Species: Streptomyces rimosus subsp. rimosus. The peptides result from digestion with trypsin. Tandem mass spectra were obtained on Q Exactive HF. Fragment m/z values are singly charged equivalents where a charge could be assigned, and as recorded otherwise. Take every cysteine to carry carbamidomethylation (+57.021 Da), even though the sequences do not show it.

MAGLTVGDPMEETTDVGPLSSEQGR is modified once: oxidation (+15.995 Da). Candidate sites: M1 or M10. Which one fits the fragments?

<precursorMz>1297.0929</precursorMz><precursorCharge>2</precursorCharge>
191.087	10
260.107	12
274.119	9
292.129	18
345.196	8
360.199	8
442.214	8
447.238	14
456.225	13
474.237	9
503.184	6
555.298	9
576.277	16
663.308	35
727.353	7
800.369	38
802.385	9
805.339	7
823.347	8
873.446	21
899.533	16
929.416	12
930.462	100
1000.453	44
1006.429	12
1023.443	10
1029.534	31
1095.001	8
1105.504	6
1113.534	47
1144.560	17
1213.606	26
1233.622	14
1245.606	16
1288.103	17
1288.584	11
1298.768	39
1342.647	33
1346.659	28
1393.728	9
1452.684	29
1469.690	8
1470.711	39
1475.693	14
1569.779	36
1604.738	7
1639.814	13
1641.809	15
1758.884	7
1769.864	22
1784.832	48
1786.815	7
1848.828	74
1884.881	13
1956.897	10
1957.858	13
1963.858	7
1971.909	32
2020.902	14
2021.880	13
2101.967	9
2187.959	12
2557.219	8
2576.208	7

M10 fits b3 at 260.107, y17 at 1848.828 and y19 at 2020.902; the alternative, M1, fails to. Assigned site M10: MAGLTVGDPM(ox)EETTDVGPLSSEQGR.

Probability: 99%
Annotation: y3 +QGR 360.199 | y5 +SE 576.277 | y6 +S 663.308 | y8 +PL 873.446 | y9 +G 930.462 | y10 +V 1029.534 | y11 +D 1144.560 | y12 +T 1245.606 | y13 +T 1346.659 | y14 +E 1475.693 | y15 +E 1604.738 | y17 +PM(ox) 1848.828 | y18 +D 1963.858 | y19 +G 2020.902 | b3 +MAG 260.107 | b5 +LT 474.237 | y17-CH4SO 1784.832 | b5-H2O 456.225 | b6-H2O 555.298 | b8-H2O 727.353 | precursor-H2O++ 1288.103 | precursor-NH3++ 1288.584 | int. PM(ox)EE 503.184